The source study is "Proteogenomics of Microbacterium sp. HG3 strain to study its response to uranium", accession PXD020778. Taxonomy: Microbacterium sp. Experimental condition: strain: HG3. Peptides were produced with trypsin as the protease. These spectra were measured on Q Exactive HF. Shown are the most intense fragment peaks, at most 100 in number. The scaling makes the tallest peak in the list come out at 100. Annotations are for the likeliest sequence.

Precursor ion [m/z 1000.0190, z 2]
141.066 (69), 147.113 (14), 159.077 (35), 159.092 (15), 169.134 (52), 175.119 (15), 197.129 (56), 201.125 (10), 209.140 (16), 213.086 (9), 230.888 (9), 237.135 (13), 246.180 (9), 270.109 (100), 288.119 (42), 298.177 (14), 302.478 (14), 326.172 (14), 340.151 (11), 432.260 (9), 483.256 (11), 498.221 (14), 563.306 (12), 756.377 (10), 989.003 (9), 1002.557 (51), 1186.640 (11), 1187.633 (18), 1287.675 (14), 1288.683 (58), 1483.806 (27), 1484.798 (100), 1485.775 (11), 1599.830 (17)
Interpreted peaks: b2-18 141.066, y1 147.113, b2 159.077, immonium W 159.092, int PV-28 169.134, int PV 197.129, int VT 201.125, int DP 213.086, y2 246.180, b3-18 270.109, b3 288.119, int PVT 298.177, int IDP 326.172, y3 432.260, int PVTGQ 483.256, b5-18 498.221, y4 563.306, int PVELMW 756.377, y10 1186.640, y11 1287.675, y13 1483.806
Assignment: GTEIDPVTGQPVELMWVK - secure
PTMs: none
Chemical formula: C90H143N21O28S
Precursor mass error: +5.1 ppm
Matched intensity: 62%
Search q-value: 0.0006